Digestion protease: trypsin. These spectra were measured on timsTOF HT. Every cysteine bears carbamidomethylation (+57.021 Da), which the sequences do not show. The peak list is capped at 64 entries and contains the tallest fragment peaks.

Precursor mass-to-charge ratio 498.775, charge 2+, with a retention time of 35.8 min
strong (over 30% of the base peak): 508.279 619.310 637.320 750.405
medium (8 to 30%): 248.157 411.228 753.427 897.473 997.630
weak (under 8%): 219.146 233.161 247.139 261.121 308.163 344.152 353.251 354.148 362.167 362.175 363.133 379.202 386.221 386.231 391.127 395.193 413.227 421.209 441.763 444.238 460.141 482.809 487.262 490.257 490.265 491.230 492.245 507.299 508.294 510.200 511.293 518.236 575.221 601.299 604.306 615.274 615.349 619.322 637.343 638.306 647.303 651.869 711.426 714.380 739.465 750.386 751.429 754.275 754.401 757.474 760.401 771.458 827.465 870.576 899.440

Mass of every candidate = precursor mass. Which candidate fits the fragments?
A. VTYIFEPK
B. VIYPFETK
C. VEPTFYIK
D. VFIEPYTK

VFIEPYTK, listed as D. b and y ions matched in the spectrum: 1 for A, 2 for B, 1 for C and 6 for D.

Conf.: high
Labelled peaks: a2 = 219.146; y2 = 248.157; int PY = 261.121; y3 = 411.228; precursor-17^2 = 490.257; y4-18 = 490.265; y4 = 508.279; y5-18 = 619.310; y5 = 637.320; y6 = 750.405; y7 = 897.473